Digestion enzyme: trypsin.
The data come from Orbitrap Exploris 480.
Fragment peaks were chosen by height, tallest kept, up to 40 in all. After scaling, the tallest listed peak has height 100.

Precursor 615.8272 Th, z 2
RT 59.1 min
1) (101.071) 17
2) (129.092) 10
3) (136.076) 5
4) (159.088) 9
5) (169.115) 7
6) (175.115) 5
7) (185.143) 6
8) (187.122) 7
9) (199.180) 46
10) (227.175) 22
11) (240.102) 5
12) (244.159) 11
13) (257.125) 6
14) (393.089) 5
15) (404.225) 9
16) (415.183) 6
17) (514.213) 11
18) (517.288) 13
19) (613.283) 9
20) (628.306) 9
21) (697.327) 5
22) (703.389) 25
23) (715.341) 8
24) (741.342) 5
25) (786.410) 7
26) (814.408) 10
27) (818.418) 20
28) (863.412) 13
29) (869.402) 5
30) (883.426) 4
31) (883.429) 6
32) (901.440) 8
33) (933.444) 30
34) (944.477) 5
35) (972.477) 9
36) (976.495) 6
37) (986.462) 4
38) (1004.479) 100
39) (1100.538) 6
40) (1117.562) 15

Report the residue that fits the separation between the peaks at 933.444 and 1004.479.
The gap comes to 71.035. The residue that fits is alanine (A), residue mass 71.037.

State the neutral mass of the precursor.
Neutral mass: 1229.640 Da; formula: (m/z − 1.00728) × 2.

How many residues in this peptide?
Its length is 10 residues.

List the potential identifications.
LLADDWLTQR
Confidence: 0.99

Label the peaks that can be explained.
Q immonium = 101.07, a2 = 199.18, b2 = 227.18, y3 = 404.23, internal LADD = 415.18, y5 = 703.39, y6 = 818.42, y7 = 933.44, y8-H2O = 986.46, y8 = 1004.48, y9-NH3 = 1100.54, y9 = 1117.56

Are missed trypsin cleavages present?
It has none.

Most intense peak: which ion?
m/z 1004.479 represents y8, namely the last 8 residues (ADDWLTQR), charge 1+.